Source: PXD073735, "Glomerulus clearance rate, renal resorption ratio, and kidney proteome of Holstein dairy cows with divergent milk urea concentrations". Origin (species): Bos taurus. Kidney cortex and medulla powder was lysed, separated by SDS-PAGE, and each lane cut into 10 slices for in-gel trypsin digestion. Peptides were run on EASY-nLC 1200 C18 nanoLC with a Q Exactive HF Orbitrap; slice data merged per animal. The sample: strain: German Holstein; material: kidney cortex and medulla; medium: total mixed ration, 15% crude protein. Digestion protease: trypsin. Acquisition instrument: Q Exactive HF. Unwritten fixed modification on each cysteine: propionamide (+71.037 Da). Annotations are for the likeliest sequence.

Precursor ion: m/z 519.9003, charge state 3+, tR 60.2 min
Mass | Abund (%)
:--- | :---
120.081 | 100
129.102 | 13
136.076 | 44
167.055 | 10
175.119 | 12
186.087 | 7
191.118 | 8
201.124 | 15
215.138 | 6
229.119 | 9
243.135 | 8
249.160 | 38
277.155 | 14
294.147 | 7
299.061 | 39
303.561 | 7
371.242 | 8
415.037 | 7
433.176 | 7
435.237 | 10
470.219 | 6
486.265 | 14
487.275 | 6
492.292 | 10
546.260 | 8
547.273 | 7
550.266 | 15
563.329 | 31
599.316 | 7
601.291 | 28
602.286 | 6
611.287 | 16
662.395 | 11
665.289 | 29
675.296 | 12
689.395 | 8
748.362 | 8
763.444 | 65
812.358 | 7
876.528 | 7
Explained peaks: y1+ 175.12, y3+ 435.24, y4+ 550.27, y5+ 665.29, y6+ 812.36, b4+ 433.18, b5+ 546.26, b6+ 675.30, y3-CH4SO+ 371.24, y4-CH4SO+ 486.27, y5-CH4SO+ 601.29, y6-CH4SO+ 748.36, imm(F) 120.08
Match: VM[Oxidation]EGLEAFDDLM[Oxidation]R - 99%
Elemental formula: C65H104N16O24S2 | Monoisotopic mass: 1556.6851 Da | Share of listed intensity explained: 38% | Protein: Prostaglandin E synthase 2 (PTGES2, Q66LN0) | Protein positions: 340-352 | Organism: Bos taurus | Measured neutral mass: 1556.679 Da | Order not fixed by the main ion series: V1-G4, L11-M12
Probable second peptide in the scan: YLTVAAVFR (2+), giving b2+ 277.16, y4+ 492.29, y5+ 563.33, y6+ 662.40, y7+ 763.44, y8+ 876.53